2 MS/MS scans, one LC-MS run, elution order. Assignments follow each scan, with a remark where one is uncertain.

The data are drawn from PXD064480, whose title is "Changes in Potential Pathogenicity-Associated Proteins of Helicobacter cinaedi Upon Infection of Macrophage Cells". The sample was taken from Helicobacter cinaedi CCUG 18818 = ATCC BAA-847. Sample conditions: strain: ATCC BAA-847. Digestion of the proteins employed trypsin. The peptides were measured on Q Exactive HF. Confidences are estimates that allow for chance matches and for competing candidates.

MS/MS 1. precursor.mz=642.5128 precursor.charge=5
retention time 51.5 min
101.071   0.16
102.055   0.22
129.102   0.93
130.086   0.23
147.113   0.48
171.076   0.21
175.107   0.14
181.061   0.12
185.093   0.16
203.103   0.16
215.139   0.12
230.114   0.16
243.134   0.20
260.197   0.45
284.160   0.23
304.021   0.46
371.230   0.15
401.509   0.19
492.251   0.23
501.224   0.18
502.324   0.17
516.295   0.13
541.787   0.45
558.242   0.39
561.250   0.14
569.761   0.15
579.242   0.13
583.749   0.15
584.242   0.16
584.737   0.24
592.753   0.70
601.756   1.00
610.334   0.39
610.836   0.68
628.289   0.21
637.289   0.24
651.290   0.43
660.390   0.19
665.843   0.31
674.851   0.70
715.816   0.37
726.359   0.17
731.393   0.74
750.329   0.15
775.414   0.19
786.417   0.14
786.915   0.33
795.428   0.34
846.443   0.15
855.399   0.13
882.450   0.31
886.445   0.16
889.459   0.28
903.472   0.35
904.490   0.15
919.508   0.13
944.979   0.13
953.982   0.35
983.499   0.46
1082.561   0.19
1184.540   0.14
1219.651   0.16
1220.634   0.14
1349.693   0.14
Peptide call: M[+15.9949]KEHTTQENSVESTQIESTKQDSALEIK with an M+1 precursor
Confidence: 99%
Molecular formula: C131H219N37O54S | Protein match: Phosphatidate cytidylyltransferase (cdsA, A0AAI8MPL8) | Position in protein: 1-28 | Taxon: Helicobacter cinaedi | Neutral mass: 3207.528 Da (M+1 peak) | Order taken from the database: M1-E8, S13-T14, S18-T19, S23-A24, L25-E26
Labelled peaks:
101.071   0.16 imm. Q
102.055   0.22 imm. E
129.102   0.93 y(1)-H2O
130.086   0.23 y(1)-NH3
147.113   0.48 y(1)
171.076   0.21 unknown
175.107   0.14 int(TT-CO)
181.061   0.12 unknown
185.093   0.16 int(TT-H2O)
203.103   0.16 int(TT)
215.139   0.12 int(IE-CO)
230.114   0.16 int(TQ)
243.134   0.20 int(IE)
260.197   0.45 y(2)
284.160   0.23 unknown
304.021   0.46 unknown
371.230   0.15 y(3)-H2O
401.509   0.19 b(10)^3
492.251   0.23 unknown
501.224   0.18 b(8)^2
502.324   0.17 y(4)
516.295   0.13 y(9)^2
541.787   0.45 unknown
558.242   0.39 b(9)^2
561.250   0.14 unknown
569.761   0.15 unknown
579.242   0.13 unknown
583.749   0.15 unknown
584.242   0.16 unknown
584.737   0.24 unknown
592.753   0.70 b(10)-H2O^2
601.756   1.00 b(10)^2
610.334   0.39 y(11)^2
610.836   0.68 y(11)^2 13C
628.289   0.21 unknown
637.289   0.24 unknown
651.290   0.43 b(11)^2
660.390   0.19 y(6)
665.843   0.31 y(12)-H2O^2
674.851   0.70 y(12)^2
715.816   0.37 b(12)^2
726.359   0.17 unknown
731.393   0.74 y(13)^2
750.329   0.15 b(13)-H2O^2
775.414   0.19 y(7)
786.417   0.14 y(14)-H2O^2
786.915   0.33 y(14)-NH3^2
795.428   0.34 y(14)^2
846.443   0.15 unknown
855.399   0.13 unknown
882.450   0.31 unknown
886.445   0.16 y(8)-NH3
889.459   0.28 y(16)^2
903.472   0.35 y(8)
904.490   0.15 unknown
919.508   0.13 unknown
944.979   0.13 y(17)-H2O^2
953.982   0.35 y(17)^2
983.499   0.46 unknown
1082.561   0.19 unknown
1184.540   0.14 unknown
1219.651   0.16 y(11)
1220.634   0.14 unknown
1349.693   0.14 unknown

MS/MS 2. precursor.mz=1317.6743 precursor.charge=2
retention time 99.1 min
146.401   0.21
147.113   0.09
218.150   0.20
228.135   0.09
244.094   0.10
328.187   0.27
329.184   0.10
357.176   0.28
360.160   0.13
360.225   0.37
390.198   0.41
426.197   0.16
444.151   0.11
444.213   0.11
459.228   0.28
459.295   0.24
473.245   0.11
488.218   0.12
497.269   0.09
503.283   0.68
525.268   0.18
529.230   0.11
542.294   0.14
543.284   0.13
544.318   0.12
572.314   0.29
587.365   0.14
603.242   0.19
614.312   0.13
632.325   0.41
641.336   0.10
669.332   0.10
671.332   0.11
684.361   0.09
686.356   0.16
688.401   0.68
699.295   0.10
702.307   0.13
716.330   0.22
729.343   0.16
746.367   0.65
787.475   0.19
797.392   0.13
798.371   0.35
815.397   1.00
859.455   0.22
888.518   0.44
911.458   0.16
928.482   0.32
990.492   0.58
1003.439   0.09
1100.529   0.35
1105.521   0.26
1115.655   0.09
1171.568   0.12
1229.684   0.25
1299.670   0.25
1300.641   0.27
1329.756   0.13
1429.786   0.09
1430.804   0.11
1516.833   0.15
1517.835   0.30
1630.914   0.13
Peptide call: ADLGSVQGQM[+15.9949]ISTVN[+0.9840]NITVTQVNVK with an M+1 precursor
Confidence: 75%
Alternative assignments: ADLGSVQGQM[+15.9949]ISTVNN[+0.9840]ITVTQVNVK with an M+1 precursor, probability 5%
Neutral mass: 2633.334 Da (M+1 peak)
Labelled peaks, assuming the first:
146.401   0.21 unknown
147.113   0.09 y(1)
218.150   0.20 unknown
228.135   0.09 unknown
244.094   0.10 unknown
328.187   0.27 unknown
329.184   0.10 a(4)
357.176   0.28 b(4)
360.160   0.13 unknown
360.225   0.37 y(3)
390.198   0.41 unknown
426.197   0.16 b(5)-H2O
444.151   0.11 unknown
444.213   0.11 b(5)
459.228   0.28 unknown
459.295   0.24 y(4)
473.245   0.11 unknown
488.218   0.12 unknown
497.269   0.09 unknown
503.283   0.68 unknown
525.268   0.18 b(6)-H2O
529.230   0.11 unknown
542.294   0.14 unknown
543.284   0.13 b(6)
544.318   0.12 unknown
572.314   0.29 unknown
587.365   0.14 y(5)
603.242   0.19 unknown
614.312   0.13 unknown
632.325   0.41 unknown
641.336   0.10 unknown
669.332   0.10 unknown
671.332   0.11 b(7)
684.361   0.09 unknown
686.356   0.16 unknown
688.401   0.68 y(6)
699.295   0.10 unknown
702.307   0.13 unknown
716.330   0.22 unknown
729.343   0.16 unknown
746.367   0.65 unknown
787.475   0.19 y(7)
797.392   0.13 unknown
798.371   0.35 unknown
815.397   1.00 unknown
859.455   0.22 unknown
888.518   0.44 y(8)
911.458   0.16 unknown
928.482   0.32 unknown
990.492   0.58 unknown
1003.439   0.09 b(10)
1100.529   0.35 unknown
1105.521   0.26 unknown
1115.655   0.09 y(10)
1171.568   0.12 unknown
1229.684   0.25 unknown
1299.670   0.25 unknown
1300.641   0.27 unknown
1329.756   0.13 y(12)
1429.786   0.09 unknown
1430.804   0.11 y(13)
1516.833   0.15 unknown
1517.835   0.30 y(14)
1630.914   0.13 y(15)